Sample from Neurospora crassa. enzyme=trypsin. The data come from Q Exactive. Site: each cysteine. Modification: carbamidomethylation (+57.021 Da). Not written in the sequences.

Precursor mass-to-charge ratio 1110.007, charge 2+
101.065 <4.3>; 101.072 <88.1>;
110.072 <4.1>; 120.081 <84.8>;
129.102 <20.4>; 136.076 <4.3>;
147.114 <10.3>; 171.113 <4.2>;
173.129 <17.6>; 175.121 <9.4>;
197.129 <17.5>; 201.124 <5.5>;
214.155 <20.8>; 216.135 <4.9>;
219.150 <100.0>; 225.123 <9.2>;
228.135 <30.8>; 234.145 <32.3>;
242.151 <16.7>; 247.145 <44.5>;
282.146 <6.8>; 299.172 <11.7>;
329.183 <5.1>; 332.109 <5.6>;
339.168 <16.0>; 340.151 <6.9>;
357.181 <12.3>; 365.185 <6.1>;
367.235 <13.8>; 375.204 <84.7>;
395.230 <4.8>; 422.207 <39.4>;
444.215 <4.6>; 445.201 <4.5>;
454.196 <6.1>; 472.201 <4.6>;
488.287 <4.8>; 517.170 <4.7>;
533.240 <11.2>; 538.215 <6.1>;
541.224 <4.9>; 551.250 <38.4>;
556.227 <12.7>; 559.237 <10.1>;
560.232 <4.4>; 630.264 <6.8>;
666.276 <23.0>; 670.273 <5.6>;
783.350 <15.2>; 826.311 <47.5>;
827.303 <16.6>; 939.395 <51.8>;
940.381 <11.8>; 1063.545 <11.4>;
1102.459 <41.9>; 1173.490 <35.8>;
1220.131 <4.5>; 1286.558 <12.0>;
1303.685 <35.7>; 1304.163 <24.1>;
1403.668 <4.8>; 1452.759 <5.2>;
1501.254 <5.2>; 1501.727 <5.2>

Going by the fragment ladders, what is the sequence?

The precursor has m/z 1110.007 and charge 2+, which gives a neutral mass of 2217.999 Da.

y-ion ladder, read starting at the C-terminus, from H2O plus a proton (19.018):
y1 147.114: +128.096 = K
y2 234.145: +87.031 = S
y3 365.185: +131.040 = M
y4 422.207: +57.022 = G
y5 551.250: +129.043 = E
y6 666.276: +115.026 = D
y7 826.311: +160.035 = C(+57.02)
y8 939.395: +113.084 = L/I
y9 1102.459: +163.064 = Y
y10 1173.490: +71.031 = A
y11 1286.558: +113.068 = L/I
Spacing between the final y ion and MH+: 932.45 = a gap of unknown composition

Take a proton (1.007) as the start and read the b series from the N-terminus:
b2 247.145: +246.138 = possibly F + V
b3 375.204: +128.059 = Q
b4 488.287: +113.083 = L/I

The complement of y 1286.558 lies 445.17 from b 488.287: a gap of unknown composition

Partial sequence: (246.138 Da)QL(445.17 Da)LAYLCDEGMSK. L = Leu or Ile.

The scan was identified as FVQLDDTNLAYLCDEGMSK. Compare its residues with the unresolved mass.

Gap 246.138 -> FV (246.137)
Gap 445.17 -> DDTN (445.144)
The peptide's calculated mass is 2217.992 Da.

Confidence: almost certain, 99%
Interpreted peaks: 147.114: y(1); 234.145: y(2); 365.185: y(3); 422.207: y(4); 551.250: y(5); 666.276: y(6); 826.311: y(7); 939.395: y(8); 1102.459: y(9); 1173.490: y(10); 1286.558: y(11); 247.145: b(2); 375.204: b(3); 488.287: b(4); 129.102: y(1)-H2O; 216.135: y(2)-H2O; 533.240: y(5)-H2O; 219.150: a(2); 214.155: internal-QL-CO; 228.135: internal-VQ; 242.151: internal-QL; 299.172: internal-NLA; 329.183: internal-TNL; 332.109: internal-DDT; 472.201: internal-QLDD; 101.072: immonium Q; 120.081: immonium F; 136.076: immonium Y